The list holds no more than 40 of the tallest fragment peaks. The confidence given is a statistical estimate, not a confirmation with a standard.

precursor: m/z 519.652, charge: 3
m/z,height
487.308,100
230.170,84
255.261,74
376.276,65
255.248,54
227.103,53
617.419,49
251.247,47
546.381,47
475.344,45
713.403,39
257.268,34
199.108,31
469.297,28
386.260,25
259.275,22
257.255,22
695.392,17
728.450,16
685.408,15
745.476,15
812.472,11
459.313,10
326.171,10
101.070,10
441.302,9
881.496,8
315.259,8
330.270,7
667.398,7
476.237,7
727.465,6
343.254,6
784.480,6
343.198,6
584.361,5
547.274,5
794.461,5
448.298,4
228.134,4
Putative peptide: EK[+229.1629]PEVQAAVK[+229.1629] (secure)
Modifications: a TMT 6/10/11-plex tag on K2 and a TMT 6/10/11-plex tag on K10 | Explained intensity: 65% | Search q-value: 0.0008 | From protein: Apolipoprotein A-II (A0A3Q2DAA4) | Protein's organism: Cyprinodon variegatus | Order taken from the database: E1-K2
Marked peaks: 376.276 (y1+), 475.344 (y2+), 546.381 (y3+), 617.419 (y4+), 745.476 (y5+), 487.308 (b2+), 584.361 (b3+), 713.403 (b4+), 812.472 (b5+), 728.450 (y5-NH3+), 469.297 (b2-H2O+), 695.392 (b4-H2O+), 794.461 (b5-H2O+), 459.313 (a2+), 685.408 (a4+), 784.480 (a5+), 199.108 (int. PE-CO), 227.103 (int. PE), 228.134 (int. VQ), 326.171 (int. PEV), 101.070 (immonium Q), 230.170 (whole tag)

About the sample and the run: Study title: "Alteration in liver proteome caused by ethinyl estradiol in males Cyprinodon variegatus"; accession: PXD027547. Source species: Cyprinodon variegatus. The sample: run type: fraction series; material: liver; sex: male; TMT mix: 5 ethinyl estradiol 100 ng/L pools and 5 solvent control (DMSO) pools; time: 7 days exposure. The protease here was trypsin. Instrument of acquisition: LTQ Orbitrap Elite.